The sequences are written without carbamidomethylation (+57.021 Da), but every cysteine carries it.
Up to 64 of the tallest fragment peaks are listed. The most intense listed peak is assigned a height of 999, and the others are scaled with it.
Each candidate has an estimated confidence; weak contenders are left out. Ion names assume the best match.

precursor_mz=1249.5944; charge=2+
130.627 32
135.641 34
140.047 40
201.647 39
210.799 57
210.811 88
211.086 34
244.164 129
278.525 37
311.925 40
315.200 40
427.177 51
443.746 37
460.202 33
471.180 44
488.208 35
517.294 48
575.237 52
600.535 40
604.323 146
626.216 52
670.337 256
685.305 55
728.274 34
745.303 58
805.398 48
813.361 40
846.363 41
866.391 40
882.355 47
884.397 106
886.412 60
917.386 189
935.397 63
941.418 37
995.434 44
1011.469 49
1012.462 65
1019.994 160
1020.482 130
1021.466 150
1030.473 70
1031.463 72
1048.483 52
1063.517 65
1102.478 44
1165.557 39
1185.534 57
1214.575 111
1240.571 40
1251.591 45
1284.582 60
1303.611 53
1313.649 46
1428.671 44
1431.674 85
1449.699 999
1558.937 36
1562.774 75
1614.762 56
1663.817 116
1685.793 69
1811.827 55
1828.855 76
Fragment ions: 244.164 -> y2 +PK, 315.200 -> y3 +A, 670.337 -> y6 +PEE, 886.412 -> y8 +SE, 1214.575 -> y11 +TNL, 1313.649 -> y12 +V, 1428.671 -> y13 +D, 1614.762 -> y15 +SV, 1685.793 -> y16 +A, 1019.994 -> y20(2+), 460.202 -> b4, 685.305 -> b6 +PQ, 813.361 -> b8 +GA, 884.397 -> b9 +A, 1185.534 -> b12 +SVD, 1284.582 -> b13 +V, 1828.855 -> b18, 1011.469 -> y20-NH3(2+), 866.391 -> b9-H2O, 1811.827 -> b18-NH3, 1240.571 -> precursor-H2O(2+), 427.177 -> internal PEEA
Ranked matches: {"SKDEPQGAASVDVTNLSEPEEAPK": "fairly confident, 90%"}
PTMs: none; Elemental formula: C104H168N28O43; Monoisotopic mass: 2497.1820 Da; Share of listed intensity explained: 32%; Bonds covered: 11 of 23; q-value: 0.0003; Source protein: Sorting nexin-2 (LOC116297462, A0A6P8IA27); Residues: 68-91; Observed mass: 2497.174 Da; Residues whose order the peaks leave open: S1-E4, P5-Q6, G7-A8, S10-V11, T14-L16, S17-E18, P19-E21, P23-K24

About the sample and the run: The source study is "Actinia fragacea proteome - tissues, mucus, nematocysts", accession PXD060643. The sample under study is from Actinia fragacea. Recorded for this sample: extract: SDT buffer protein extract, trypsin digest. Enzyme used for proteolysis: trypsin. These spectra were measured on Q Exactive HF.